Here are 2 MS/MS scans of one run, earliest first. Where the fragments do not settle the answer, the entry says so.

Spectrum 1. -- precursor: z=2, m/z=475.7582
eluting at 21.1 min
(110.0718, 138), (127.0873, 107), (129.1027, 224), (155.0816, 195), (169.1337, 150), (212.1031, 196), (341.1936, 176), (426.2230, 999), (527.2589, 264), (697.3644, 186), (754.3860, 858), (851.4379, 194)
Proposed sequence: VPGGLADH[+57.0215]K - fair, 75%; else something else - speculative, 25%
Observed mass: 949.502 Da
Explained peaks: y8++ = 426.2230 | y7 = 754.3860 | y4 = 527.2589 | y1-H2O = 129.1027 | int(PGG) = 212.1031 | int(PG) = 155.0816 | y8 = 851.4379 | y6 = 697.3644 | y2 = 341.1936 | a2 = 169.1337 | imm(H) = 110.0718 | int(PG-CO) = 127.0873

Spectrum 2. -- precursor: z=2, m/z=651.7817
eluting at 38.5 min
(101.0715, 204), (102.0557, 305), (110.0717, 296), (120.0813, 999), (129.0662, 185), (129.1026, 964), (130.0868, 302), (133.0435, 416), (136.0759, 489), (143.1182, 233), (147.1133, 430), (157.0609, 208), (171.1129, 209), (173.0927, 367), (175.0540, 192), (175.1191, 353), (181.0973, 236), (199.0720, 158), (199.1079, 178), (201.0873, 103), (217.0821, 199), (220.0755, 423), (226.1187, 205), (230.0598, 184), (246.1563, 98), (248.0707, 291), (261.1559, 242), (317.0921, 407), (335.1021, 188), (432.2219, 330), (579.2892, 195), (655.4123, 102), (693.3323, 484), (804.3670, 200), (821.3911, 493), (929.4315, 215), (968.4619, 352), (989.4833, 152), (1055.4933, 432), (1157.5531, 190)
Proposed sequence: C[+57.0215]SSFQNFGERA - firm, 99%
Protein: Albumin (ALB, P35747); Observed mass: 1301.549 Da; Termini: one end was not made by the enzyme; Order taken from the database: C1-S2, G8-E9, R10-A11
Explained peaks: imm(F) = 120.0813 | y7 = 821.3911 | y6 = 693.3323 | y9 = 1055.4933 | a2 = 220.0755 | a1 = 133.0435 | b3-H2O = 317.0921 | y8 = 968.4619 | y4 = 432.2219 | imm(E) = 102.0557 | b2 = 248.0707 | imm(Q) = 101.0715 | y7-NH3 = 804.3670 | y5 = 579.2892 | b3 = 335.1021 | b2-H2O = 230.0598 | y2 = 246.1563

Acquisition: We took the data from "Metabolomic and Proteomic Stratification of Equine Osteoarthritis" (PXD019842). The sample was taken from Equus caballus. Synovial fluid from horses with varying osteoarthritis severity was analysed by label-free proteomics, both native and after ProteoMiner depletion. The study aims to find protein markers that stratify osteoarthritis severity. Synovial fluid treated with hyaluronidase and filtered; native or ProteoMiner-depleted; trypsin (plus Lys-C for depleted) digestion; nanoLC Q Exactive, 60, 90 or 120 min gradients. Sample conditions: material: synovial fluid; extract: ProteoMiner depleted. Peptides were generated by digestion with trypsin. Source instrument: Q Exactive.